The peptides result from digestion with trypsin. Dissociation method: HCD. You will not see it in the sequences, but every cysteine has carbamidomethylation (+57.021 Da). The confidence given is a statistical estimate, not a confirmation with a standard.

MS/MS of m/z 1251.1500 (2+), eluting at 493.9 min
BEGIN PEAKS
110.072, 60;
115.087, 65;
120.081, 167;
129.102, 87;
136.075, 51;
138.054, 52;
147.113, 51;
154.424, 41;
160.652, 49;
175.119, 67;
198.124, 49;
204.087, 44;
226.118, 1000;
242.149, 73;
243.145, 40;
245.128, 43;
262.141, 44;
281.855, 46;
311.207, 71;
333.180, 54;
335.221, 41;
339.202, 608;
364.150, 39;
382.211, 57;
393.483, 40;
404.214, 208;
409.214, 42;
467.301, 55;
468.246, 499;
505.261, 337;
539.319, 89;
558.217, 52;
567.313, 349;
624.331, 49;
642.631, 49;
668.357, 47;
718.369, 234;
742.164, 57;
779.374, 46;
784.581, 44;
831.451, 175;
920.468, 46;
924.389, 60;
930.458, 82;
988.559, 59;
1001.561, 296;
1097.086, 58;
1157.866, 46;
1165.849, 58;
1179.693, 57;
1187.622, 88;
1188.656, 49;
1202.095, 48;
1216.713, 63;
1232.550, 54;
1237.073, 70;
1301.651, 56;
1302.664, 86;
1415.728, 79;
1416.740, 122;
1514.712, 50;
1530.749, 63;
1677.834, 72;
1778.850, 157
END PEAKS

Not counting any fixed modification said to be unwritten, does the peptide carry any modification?
Yes, deamidation on N14.

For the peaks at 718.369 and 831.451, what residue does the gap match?
A residue mass of 113.084, that of leucine or isoleucine (L/I), matches the observed gap of 113.082.

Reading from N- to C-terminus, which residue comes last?
Lysine, written K.

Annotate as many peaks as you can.
* 120.081 = Imm-F
* 129.102 = a2
* 147.113 = y1
* 262.141 = y2
* 333.180 = y3
* 339.202 = int. PQI
* 364.150 = int. TFD
* 382.211 = b4
* 404.214 = y4
* 468.246 = int. PQIE
* 505.261 = y5
* 567.313 = int. PQIEV
* 624.331 = b6
* 668.357 = int. PQIEVT
* 718.369 = y7
* 831.451 = y8
* 930.458 = y18-H2O^2
* 1001.561 = y10
* 1187.622 = y12
* 1302.664 = y13
* 1415.728 = y14
* 1416.740 = y14+i
* 1530.749 = y15
* 1677.834 = y16
* 1778.850 = y17

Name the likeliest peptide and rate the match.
{"GVPQIEVTFDIDAN(deam)GILNVTAADK": 0.90}

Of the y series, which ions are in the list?
y1, y2, y3, y4, y5, y7, y8, y10, y12, y13, y14, y15, y16 and y17.

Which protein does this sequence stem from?
Heat shock-related 70 kDa protein 2 (HSPA2, P54652), residues 473 to 496.

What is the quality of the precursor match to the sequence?
That is an error of +6.3 ppm, since the calculated m/z is 1251.1421.